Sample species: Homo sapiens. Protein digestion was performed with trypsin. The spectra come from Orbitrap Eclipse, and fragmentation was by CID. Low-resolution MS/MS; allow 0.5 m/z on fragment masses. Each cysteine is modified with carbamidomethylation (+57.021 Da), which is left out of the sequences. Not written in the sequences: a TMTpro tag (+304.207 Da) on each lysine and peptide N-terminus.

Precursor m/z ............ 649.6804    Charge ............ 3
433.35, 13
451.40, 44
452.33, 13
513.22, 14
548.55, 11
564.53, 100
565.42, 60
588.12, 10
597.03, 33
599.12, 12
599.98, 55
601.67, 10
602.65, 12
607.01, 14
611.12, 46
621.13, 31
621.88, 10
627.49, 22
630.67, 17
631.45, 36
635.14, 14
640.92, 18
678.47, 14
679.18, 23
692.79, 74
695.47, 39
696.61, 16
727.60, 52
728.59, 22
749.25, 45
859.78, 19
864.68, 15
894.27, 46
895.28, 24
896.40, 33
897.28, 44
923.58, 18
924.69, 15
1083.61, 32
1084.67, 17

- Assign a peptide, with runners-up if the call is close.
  {"WGFPMCHYLK": "secure, 99%"}

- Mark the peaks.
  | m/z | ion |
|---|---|
| 451.40 | y(1) |
| 452.33 | y(1) M+1 |
| 513.22 | y(5) 2+ |
| 548.55 | b(2) |
| 564.53 | y(2) |
| 611.12 | b(7) 2+ |
| 692.79 | b(8) 2+ |
| 695.47 | b(3) |
| 696.61 | b(3) M+1 |
| 727.60 | y(3) |
| 728.59 | y(3) M+1 |
| 749.25 | b(9) 2+ |
| 864.68 | y(4) |
| 923.58 | b(5) |
| 1083.61 | b(6) |
| 1084.67 | b(6) M+1 |

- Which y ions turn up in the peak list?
  y1, y2, y3, y4 and y5.